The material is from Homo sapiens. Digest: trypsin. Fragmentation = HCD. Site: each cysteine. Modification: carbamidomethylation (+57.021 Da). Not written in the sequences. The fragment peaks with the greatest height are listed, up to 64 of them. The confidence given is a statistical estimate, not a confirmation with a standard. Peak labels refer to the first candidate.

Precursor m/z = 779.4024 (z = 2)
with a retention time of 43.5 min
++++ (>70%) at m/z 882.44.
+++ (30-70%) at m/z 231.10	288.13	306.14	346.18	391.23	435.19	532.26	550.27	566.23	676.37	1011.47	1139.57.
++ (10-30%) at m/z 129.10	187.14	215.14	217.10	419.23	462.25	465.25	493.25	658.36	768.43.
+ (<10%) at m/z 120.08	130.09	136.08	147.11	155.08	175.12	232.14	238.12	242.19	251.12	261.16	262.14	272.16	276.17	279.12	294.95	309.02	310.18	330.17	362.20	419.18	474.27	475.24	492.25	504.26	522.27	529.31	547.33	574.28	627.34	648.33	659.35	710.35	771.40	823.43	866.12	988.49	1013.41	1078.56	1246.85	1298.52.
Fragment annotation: 120.08 imm(F) | 175.12 y1 | 217.10 b2-H2O | 242.19 int. IK | 276.17 y2 | 288.13 b3-H2O | 306.14 b3 | 391.23 a4 | 419.23 b4 | 462.25 y3 | 529.31 b5-H2O | 547.33 b5 | 648.33 y4 | 658.36 b6-H2O | 676.37 b6 | 882.44 y6 | 1011.47 y7 | 1078.56 b9-H2O | 1139.57 y8
Candidate sequences:
#1 FSAIKEPHWWTR [almost certain]
Modified residues: none
Calculated monoisotopic mass: 1556.7888 Da
Mass error: +0.9 ppm
Backbone bonds with an ion: 8 of 11
Protein's organism: Homo sapiens
Precursor neutral mass: 1556.790 Da